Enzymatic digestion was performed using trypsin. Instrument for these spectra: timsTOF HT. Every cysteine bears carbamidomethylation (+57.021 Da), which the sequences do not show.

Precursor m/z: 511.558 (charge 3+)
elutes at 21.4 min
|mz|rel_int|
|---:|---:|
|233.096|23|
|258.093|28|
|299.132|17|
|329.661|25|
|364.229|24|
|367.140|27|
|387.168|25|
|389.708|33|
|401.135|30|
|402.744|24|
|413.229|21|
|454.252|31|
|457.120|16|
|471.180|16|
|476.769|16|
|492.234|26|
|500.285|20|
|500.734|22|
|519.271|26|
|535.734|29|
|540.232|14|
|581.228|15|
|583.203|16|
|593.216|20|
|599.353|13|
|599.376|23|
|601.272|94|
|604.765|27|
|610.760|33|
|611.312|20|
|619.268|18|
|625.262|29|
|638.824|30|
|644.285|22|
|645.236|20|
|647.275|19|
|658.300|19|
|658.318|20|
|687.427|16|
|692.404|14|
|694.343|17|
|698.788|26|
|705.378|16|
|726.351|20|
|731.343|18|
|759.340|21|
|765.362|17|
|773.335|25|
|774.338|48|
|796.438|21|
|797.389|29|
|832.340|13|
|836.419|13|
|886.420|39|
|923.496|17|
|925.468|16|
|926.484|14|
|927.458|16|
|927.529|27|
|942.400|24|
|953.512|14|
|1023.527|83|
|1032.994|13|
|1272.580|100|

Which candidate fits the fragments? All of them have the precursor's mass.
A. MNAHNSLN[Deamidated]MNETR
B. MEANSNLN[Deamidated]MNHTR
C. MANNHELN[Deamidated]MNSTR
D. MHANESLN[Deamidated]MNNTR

B, i.e. MEANSNLN[Deamidated]MNHTR.

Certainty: fairly confident, 95%
What each peak is:
233.10  a2
329.66  y5++
387.17  y6++
413.23  y3
500.73  y8++
535.73  y9-NH3++
601.27  y10++
658.30  y5
773.34  y6
886.42  y7
1272.58  y11